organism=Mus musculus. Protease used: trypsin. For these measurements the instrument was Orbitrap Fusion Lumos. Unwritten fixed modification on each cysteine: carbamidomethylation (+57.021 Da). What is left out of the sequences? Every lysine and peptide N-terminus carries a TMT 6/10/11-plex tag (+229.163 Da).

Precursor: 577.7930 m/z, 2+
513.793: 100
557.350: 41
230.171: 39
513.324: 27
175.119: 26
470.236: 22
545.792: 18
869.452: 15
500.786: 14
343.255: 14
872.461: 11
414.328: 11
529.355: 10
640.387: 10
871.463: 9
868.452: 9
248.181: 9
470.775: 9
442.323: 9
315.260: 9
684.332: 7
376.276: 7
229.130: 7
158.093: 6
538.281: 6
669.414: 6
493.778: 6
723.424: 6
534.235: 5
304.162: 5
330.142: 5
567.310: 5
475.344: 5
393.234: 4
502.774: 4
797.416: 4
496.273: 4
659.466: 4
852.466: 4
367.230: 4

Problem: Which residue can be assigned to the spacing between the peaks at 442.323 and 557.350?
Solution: Subtraction gives 115.027, which matches the residue mass of aspartate (D) (115.027).

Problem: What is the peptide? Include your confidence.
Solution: LVDM[+15.9949]M[+15.9949]ER (0.99)

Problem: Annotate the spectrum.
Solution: 557.350 -> b3, 230.171 -> intact tag, 175.119 -> y1, 545.792 -> precursor-CH4SO++, 343.255 -> b1, 414.328 -> a2, 529.355 -> a3, 640.387 -> b4-CH4SO, 442.323 -> b2, 315.260 -> a1, 158.093 -> y1-NH3, 534.235 -> y4-CH4SO, 304.162 -> y2

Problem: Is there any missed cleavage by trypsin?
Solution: There are none.